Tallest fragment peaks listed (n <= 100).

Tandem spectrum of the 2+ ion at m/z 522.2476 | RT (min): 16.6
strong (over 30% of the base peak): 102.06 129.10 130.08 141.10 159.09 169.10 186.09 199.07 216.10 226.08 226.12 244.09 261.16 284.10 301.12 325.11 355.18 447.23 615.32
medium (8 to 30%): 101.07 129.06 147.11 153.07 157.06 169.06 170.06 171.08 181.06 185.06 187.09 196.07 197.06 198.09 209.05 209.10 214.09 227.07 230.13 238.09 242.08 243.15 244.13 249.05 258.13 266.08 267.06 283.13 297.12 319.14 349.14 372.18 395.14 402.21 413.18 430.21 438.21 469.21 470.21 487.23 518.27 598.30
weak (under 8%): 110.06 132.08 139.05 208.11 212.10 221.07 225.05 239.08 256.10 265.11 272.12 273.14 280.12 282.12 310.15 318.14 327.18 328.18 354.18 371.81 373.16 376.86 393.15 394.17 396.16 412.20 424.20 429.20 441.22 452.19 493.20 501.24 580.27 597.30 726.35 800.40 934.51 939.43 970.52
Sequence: NEGQPAWNK (prob. 0.99)
Formula: C45H66N14O15
Monoisotopic mass: 1042.4832 Da
Error: -2.5 ppm
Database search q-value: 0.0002
Protein match: 2-isopropylmalate synthase (leuA, P42455)
Taxon: Corynebacterium glutamicum
What each peak is:
Q immonium: 101.07
E immonium: 102.06
y1-H2O: 129.10
y1: 147.11
W immonium: 159.09
a2: 216.10
b2-H2O: 226.08
b2-NH3: 227.07
y2-H2O: 243.15
b2: 244.09
y2-NH3: 244.13
y2: 261.16
int. GQPA: 354.18
int. PAW: 355.18
y3-NH3: 430.21
y3: 447.23
y4-NH3: 501.24
y4: 518.27
y5-NH3: 598.30
y5: 615.32
y6-NH3: 726.35
y7: 800.40

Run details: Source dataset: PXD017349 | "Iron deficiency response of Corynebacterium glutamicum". organism=Corynebacterium glutamicum ATCC 13032. Peptides were generated by digestion with trypsin. Acquisition instrument: TripleTOF 6600.